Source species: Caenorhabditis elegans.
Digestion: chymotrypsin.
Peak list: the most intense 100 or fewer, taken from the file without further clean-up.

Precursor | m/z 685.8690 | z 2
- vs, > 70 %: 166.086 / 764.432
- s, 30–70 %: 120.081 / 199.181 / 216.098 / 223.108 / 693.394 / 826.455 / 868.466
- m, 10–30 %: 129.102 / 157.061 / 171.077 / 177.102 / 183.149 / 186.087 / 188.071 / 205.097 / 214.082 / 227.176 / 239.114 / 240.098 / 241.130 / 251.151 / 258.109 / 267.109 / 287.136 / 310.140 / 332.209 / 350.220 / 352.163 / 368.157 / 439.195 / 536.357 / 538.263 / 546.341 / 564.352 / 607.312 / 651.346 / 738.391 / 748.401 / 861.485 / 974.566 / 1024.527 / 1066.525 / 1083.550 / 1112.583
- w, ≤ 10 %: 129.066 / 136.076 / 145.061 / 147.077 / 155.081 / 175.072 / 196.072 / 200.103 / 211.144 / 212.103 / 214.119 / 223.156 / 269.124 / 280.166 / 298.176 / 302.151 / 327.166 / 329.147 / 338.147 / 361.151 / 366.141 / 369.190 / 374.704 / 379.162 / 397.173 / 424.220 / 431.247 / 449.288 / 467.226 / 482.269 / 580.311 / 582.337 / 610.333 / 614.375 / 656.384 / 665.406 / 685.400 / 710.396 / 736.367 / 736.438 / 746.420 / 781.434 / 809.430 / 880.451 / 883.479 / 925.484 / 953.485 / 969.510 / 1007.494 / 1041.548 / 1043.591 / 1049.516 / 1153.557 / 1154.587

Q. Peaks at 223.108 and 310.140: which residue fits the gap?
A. The distance between the peaks is 87.032, which fits the residue mass of serine (S), 87.032.

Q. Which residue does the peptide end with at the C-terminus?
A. Phenylalanine (F)

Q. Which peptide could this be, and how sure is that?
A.
1. LIVTHEAPISSGF (confidence 99%)

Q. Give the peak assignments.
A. immonium F (120.081) | y1+ (166.086) | a2+ (199.181) | y2-H2O+ (205.097) | y2+ (223.108) | b2+ (227.176) | int PIS-H2O (280.166) | int PIS (298.176) | y3+ (310.140) | int HEA (338.147) | int THE (368.157) | y4-H2O+ (379.162) | y4+ (397.173) | b8++ (431.247) | int THEA (439.195) | int VTHE (467.226) | a5+ (536.357) | b5-H2O+ (546.341) | b5+ (564.352) | y6+ (607.312) | b6+ (693.394) | a7+ (736.438) | b7-H2O+ (746.420) | b7+ (764.432) | b8+ (861.485) | b9+ (974.566) | b10-H2O+ (1043.591)

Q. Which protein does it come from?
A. 2-oxoisovalerate dehydrogenase subunit beta, mitochondrial (bckd-1b, Q93619), residues 299 to 311.

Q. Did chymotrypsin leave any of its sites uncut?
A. 1 skipped, after L1.